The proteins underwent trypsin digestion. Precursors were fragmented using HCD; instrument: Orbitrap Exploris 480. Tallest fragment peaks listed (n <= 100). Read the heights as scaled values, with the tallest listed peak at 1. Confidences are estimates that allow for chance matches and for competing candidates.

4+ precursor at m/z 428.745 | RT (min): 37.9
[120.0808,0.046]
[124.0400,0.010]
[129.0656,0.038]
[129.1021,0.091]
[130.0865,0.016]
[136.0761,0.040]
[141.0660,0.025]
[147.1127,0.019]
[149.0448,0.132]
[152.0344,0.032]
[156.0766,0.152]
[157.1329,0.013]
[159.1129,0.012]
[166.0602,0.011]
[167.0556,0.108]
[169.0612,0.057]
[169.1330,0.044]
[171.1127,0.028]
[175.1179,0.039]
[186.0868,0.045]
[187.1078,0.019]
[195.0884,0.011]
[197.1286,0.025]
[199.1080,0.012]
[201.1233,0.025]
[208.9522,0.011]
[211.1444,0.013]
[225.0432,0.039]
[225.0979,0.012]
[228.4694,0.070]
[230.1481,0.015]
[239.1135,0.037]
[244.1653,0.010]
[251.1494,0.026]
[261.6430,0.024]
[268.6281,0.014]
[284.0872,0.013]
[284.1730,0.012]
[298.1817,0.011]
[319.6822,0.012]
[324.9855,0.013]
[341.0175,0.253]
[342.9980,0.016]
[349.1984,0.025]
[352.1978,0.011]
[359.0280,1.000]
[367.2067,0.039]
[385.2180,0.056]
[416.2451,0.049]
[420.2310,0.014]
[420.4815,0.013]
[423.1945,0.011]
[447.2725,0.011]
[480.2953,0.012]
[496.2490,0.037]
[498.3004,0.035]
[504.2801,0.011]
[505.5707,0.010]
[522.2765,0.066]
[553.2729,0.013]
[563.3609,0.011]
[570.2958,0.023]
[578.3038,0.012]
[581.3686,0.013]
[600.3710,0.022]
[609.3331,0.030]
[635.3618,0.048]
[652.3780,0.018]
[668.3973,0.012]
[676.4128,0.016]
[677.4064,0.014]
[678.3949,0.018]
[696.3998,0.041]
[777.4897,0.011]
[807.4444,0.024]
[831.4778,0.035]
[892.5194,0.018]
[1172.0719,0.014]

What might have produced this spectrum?
GQDIRIPTPVIHTKH
Reliability: secure

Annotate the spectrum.
y1 (156.0766) | b2-NH3 (169.0612) | b2 (186.0868) | y4²⁺ (261.6430) | b3-NH3 (284.0872) | y2 (284.1730) | y3-H2O (367.2067) | y3 (385.2180) | y7²⁺ (416.2451) | y4 (522.2765) | b5-NH3 (553.2729) | b5 (570.2958) | y5 (635.3618) | y7 (831.4778)

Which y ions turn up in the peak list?
y1, y2, y3, y4, y5 and y7.

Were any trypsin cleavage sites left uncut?
The peptide has 2, after R5 and K14.

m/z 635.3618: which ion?
m/z 635.3618 = y5; the last 5 residues (IHTKH), charge 1+.